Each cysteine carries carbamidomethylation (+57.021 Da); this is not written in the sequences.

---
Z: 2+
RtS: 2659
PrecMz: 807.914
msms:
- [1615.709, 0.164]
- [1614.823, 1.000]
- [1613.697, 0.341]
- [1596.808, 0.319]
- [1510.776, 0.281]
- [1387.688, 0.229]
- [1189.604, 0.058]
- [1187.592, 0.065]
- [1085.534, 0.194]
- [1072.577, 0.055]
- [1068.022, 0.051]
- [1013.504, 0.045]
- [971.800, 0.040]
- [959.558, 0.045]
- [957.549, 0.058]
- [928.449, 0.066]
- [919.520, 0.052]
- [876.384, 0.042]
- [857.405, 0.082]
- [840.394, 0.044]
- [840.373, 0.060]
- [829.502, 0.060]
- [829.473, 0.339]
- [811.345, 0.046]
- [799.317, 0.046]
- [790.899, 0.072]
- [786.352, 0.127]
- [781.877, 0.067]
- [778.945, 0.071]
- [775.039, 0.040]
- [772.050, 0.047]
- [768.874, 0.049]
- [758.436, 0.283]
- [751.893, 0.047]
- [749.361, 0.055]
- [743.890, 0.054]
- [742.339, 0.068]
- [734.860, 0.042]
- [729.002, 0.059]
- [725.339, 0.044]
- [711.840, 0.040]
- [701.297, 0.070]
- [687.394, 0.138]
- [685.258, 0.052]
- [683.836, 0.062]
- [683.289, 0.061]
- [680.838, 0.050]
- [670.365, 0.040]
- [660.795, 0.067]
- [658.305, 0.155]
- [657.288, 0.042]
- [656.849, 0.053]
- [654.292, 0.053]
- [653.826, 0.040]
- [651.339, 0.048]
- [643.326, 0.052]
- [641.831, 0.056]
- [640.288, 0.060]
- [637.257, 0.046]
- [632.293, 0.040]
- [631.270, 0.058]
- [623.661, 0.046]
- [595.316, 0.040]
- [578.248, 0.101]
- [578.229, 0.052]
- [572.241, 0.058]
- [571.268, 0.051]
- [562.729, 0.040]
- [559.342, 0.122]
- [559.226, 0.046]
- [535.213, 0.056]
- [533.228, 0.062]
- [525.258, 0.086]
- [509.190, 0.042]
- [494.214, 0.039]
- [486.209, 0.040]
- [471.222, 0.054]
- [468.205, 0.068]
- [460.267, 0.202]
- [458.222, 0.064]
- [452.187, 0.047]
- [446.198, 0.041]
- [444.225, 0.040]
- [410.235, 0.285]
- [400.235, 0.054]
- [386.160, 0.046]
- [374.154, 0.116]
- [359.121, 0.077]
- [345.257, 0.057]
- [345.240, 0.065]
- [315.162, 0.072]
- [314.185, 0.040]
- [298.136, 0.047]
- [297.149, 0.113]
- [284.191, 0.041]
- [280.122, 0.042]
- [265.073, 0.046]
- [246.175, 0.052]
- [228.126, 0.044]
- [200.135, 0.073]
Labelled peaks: b3-NH3 (298.136) | b3 (315.162) | y3 (345.257) | int DDQ (359.121) | b4-H2O (410.235) | b5-H2O (525.258) | y5 (559.342) | b6-H2O (640.288) | y12-H2O²⁺ (641.831) | b6 (658.305) | y6-NH3 (670.365) | y6 (687.394) | y7 (758.436) | b7 (786.352) | y8 (829.473) | b8-NH3 (840.373) | b8 (857.405) | b9 (928.449) | y9 (957.549) | y10 (1072.577) | y11 (1187.592) | y13 (1387.688) | precursor (1614.823)
Sequence: NLSIDDQAAQVDVVK [near certain, 99%]
Modified residues: none | Formula: C68H115N19O26 | Intensity explained: 40% | Cleavages seen: 10 of 14 | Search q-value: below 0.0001 | Order not fixed by the main ion series: N1-L2, V11-D12, V13-K15

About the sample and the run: Enzymatic digestion was performed using trypsin.